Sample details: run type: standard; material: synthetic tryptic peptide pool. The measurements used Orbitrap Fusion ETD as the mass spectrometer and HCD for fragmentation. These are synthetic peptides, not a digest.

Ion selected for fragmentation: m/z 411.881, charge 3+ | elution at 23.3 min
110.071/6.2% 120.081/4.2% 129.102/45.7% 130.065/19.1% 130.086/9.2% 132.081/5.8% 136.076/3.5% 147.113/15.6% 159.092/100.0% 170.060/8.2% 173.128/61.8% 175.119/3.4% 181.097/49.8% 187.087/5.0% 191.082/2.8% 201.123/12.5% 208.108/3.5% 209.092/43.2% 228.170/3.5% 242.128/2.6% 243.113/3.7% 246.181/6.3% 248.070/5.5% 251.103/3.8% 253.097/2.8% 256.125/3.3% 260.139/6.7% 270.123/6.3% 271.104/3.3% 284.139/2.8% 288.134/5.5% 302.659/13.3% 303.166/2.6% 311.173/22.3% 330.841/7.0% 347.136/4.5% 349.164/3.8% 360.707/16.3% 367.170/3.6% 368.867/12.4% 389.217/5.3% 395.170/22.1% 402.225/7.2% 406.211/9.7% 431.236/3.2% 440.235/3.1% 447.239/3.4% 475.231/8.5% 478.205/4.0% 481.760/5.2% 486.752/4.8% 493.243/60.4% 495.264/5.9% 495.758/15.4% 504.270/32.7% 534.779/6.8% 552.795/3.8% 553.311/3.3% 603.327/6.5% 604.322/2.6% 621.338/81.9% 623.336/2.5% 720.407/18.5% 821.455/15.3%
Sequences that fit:
- EPWTVKSC[Carbamidomethyl]VK (high, 99%)
PTMs: carbamidomethylation on C8 | Formula: C55H88N14O16S | Calculated monoisotopic mass: 1232.6223 Da | Explained intensity: 79% | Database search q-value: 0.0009 | Order taken from the database: none
Matched peaks: 159.092 [W immonium]; 621.338 [y(5)]; 173.128 [internal TV-CO]; 493.243 [y(4)]; 129.102 [y(1)-H2O]; 209.092 [b(2)-H2O]; 504.270 [y(8)++]; 311.173 [y(5)++]; 395.170 [b(3)-H2O]; 720.407 [y(6)]; 360.707 [y(6)++]; 147.113 [y(1)]; 495.758 [y(8)-NH3++]; 821.455 [y(7)]; 302.659 [y(5)-NH3++]; 201.123 [internal TV]; 368.867 [y(9)+++]; 406.211 [y(3)]; 130.086 [y(1)-NH3]; 475.231 [y(4)-H2O]; 402.225 [y(7)-H2O++]; 260.139 [internal WT-CO]; 603.327 [y(5)-H2O]; 246.181 [y(2)]; 270.123 [internal WT-H2O]; 495.264 [y(8)-H2O++]; 248.070 [internal SC[Carbamidomethyl]]; 288.134 [internal WT]; 347.136 [internal SC[Carbamidomethyl]V]; 552.795 [y(9)++]; 228.170 [y(2)-H2O]; 284.139 [internal PW]; 604.322 [y(5)-H2O 13C]; 303.166 [y(5)-NH3++ 13C]